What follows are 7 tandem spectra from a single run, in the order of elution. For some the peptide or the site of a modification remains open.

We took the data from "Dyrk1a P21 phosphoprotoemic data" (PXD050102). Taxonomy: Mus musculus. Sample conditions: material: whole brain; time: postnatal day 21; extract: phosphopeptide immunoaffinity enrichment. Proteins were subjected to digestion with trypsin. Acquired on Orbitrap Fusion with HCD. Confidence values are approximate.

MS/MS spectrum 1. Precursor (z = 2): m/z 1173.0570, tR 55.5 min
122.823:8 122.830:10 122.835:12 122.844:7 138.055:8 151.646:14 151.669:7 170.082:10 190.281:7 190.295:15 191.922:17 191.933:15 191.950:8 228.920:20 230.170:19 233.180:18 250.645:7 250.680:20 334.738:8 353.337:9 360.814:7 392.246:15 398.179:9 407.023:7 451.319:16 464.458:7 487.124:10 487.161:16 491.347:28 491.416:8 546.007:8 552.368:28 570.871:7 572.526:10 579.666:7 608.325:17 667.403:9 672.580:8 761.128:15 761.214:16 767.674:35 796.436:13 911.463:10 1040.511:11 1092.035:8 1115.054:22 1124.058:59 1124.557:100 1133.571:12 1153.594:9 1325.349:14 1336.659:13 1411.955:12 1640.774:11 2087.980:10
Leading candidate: (tmtpro)-SSES(ph)TNTTIEDEDTK(tmtpro) - 55% / (tmtpro)-SSEST(ph)NTTIEDEDTK(tmtpro) - 25% / (tmtpro)-SSESTNT(ph)TIEDEDTK(tmtpro) - 10% / (tmtpro)-SSESTNTT(ph)IEDEDTK(tmtpro) - 5%
These differ only in where the modification sits.
Fragment assignments (top candidate):
precursor-H3PO4^2+ isotope 1124.557
precursor-H3PO4^2+ 1124.058
y2 552.368
b3 608.325
y1 451.319
b1 392.246
b10-H3PO4 1336.659
y4 796.436
y6 1040.511
y5 911.463
y3 667.403
y7 1153.594

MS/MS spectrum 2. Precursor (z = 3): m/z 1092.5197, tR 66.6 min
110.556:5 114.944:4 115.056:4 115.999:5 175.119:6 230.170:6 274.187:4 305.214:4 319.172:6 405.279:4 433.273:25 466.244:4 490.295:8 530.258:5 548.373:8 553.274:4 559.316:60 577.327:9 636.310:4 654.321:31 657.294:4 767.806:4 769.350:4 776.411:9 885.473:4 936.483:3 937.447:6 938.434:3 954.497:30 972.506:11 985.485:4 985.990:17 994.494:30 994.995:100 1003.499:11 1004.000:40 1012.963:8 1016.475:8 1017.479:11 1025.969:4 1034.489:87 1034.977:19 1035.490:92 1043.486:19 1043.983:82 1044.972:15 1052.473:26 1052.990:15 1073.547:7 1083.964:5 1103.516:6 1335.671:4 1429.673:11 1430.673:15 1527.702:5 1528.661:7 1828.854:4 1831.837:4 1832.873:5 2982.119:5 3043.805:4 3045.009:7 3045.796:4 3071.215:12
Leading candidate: (tmtpro)-AAEAEPAEPSSPAAEAEGASASSTSS(ph)PK(tmtpro) - 30% / (tmtpro)-AAEAEPAEPSSPAAEAEGASASSTS(ph)SPK(tmtpro) - 5%
These differ only in where the modification sits.
Fragment assignments (top candidate):
y19-NH3^2+ 1044.972
b5 776.411
y2 548.373
b8 1073.547
y7-H2O^2+ 530.258
tag ion 305.214

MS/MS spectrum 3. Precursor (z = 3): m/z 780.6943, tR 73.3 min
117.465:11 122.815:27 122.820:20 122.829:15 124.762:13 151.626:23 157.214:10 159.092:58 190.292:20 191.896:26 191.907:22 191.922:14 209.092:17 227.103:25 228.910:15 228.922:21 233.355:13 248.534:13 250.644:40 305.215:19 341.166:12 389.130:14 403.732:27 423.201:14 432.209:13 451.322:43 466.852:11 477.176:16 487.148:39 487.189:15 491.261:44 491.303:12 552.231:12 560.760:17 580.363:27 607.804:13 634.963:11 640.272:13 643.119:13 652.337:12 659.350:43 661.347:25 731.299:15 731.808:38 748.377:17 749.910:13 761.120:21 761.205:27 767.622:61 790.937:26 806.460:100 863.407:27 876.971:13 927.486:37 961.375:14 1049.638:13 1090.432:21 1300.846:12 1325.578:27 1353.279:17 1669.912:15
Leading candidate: (tmtpro)-TAS(ph)DSDEQQWPEEK(tmtpro) at M+2 - 55% / (tmtpro)-T(ph)ASDSDEQQWPEEK(tmtpro) at M+2 - 25% / (tmtpro)-TASDS(ph)DEQQWPEEK(tmtpro) at M+2 - 10%
These differ only in where the modification sits.
Fragment assignments (top candidate):
y4 806.460
imm(W) 159.092
y1 451.322
y2 580.363
y4^2+ 403.732
b6-H3PO4 863.407
b4-H3PO4 661.347
b7 1090.432
tag ion 305.215
b5-H3PO4 748.377
b6 961.375

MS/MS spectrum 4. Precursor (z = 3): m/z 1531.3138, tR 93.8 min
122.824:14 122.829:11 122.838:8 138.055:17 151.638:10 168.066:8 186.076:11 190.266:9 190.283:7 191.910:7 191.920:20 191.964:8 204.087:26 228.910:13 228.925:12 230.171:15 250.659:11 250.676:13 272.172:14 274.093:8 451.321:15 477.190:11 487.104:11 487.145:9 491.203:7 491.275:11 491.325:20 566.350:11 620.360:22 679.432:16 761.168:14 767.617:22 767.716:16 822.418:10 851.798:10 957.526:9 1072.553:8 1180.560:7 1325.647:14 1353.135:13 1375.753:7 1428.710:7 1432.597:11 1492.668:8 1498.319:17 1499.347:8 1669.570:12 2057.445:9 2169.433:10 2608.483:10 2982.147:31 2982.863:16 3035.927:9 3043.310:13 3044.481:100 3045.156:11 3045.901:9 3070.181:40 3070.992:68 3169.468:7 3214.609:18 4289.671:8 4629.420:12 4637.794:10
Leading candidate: (tmtpro)-TVDSDS(ph)TMSK(tmtpro)EEEEEEEDEEDEEEDYDLDK(tmtpro) at M+1 - 40% / (tmtpro)-TVDSDST(ph)MSK(tmtpro)EEEEEEEDEEDEEEDYDLDK(tmtpro) at M+1 - 15% / (tmtpro)-TVDSDSTMS(ph)K(tmtpro)EEEEEEEDEEDEEEDYDLDK(tmtpro) at M+1 - 5%
These differ only in where the modification sits.
Fragment assignments (top candidate):
b3 620.360
precursor-H3PO4^3+ 1498.319
y3 679.432
y1 451.321
y2 566.350
b5 822.418
y5 957.526
y6 1072.553

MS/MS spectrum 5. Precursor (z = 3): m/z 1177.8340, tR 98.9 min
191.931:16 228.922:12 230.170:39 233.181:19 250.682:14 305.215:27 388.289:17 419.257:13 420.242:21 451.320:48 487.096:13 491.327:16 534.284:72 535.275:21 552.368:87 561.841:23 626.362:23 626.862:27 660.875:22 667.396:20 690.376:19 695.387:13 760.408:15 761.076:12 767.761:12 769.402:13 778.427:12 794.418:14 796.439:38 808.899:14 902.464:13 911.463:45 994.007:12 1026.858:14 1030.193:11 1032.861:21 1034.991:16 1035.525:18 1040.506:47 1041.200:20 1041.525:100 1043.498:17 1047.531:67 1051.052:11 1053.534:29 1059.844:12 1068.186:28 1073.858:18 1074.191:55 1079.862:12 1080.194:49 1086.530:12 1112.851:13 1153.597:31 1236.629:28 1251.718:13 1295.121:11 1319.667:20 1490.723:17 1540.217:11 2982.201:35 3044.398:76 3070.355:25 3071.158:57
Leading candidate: (tmtpro)-NDGVK(tmtpro)ES(ph)S(ph)ES(ph)TNTT(ph)IEDEDTK(tmtpro) - 35% / (tmtpro)-NDGVK(tmtpro)ES(ph)S(ph)EST(ph)NTT(ph)IEDEDTK(tmtpro) - 20% / (tmtpro)-NDGVK(tmtpro)ES(ph)S(ph)ESTNT(ph)T(ph)IEDEDTK(tmtpro) - 20%
These differ only in where the modification sits.
Fragment assignments (top candidate):
y2 552.368
b2 534.284
y1 451.320
y6 1040.506
y5 911.463
y4 796.439
y7 1153.597
y8-H3PO4 1236.629
tag ion 305.215
b6^2+ isotope 626.862
b5^2+ 561.841
b6^2+ 626.362
b7-H3PO4^2+ 660.875
y3 667.396
b4 690.376
b9-H3PO4^2+ 808.899
b6 1251.718
b1 419.257
y4-H2O 778.427

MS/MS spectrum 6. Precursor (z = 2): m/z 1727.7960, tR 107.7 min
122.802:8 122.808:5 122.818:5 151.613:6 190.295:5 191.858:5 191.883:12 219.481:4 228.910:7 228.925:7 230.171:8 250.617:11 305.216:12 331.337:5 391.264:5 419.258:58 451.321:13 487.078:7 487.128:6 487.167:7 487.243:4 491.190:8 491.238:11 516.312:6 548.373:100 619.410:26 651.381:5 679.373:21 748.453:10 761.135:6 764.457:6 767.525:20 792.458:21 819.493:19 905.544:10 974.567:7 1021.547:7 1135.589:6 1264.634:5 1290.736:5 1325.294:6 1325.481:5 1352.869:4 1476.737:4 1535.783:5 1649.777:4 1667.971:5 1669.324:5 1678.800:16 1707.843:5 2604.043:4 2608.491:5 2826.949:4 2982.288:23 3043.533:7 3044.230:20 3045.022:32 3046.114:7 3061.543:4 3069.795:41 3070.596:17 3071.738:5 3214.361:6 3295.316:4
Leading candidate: (tmtpro)-NPYLLS(ph)EEEDGDGDASIENSDAEAPK(tmtpro) at M+1 - 99%
Fragment assignments:
y2 548.373
b1 419.258
y3 619.410
b3 679.373
b4 792.458
y5 819.493
y1 451.321
tag ion 305.216
y4 748.453
b5 905.544
y7 1021.547
b6-H3PO4 974.567
y8 1135.589
b2 516.312
y12 1535.783
y14 1707.843
a1 391.264
a3 651.381
y9 1264.634

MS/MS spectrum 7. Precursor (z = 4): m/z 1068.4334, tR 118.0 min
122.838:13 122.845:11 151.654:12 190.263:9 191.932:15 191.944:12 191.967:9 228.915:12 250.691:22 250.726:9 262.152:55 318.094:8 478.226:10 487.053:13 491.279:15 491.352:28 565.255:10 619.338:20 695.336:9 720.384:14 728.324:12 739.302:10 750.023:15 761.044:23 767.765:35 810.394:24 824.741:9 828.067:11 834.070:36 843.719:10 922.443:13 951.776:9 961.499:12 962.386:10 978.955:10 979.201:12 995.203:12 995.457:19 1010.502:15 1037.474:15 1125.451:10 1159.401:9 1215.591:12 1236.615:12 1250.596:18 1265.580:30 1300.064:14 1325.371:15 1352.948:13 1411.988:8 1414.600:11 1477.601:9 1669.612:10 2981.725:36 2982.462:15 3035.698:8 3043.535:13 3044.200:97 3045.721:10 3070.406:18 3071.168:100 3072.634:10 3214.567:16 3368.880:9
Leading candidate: (tmtpro)-ADGATSDDLDLHDDRLS(ph)YLS(ph)APGS(ph)EYSM(ox)YSTDSR - 50% / (tmtpro)-ADGATSDDLDLHDDRLSY(ph)LS(ph)APGS(ph)EYSM(ox)YSTDSR - 20% / (tmtpro)-ADGATSDDLDLHDDRLS(ph)Y(ph)LSAPGS(ph)EYSM(ox)YSTDSR - 15%
These differ only in where the modification sits.
Fragment assignments (top candidate):
y2 262.152
b10 1265.580
b4 619.338
b8 1037.474
b2 491.279
b5 720.384
b7 922.443
y6 728.324
y13-H3PO4^2+ 739.302
y5 565.255
y9 1125.451
y8 962.386
y4 478.226
y13-H3PO4 1477.601
int. SDD 318.094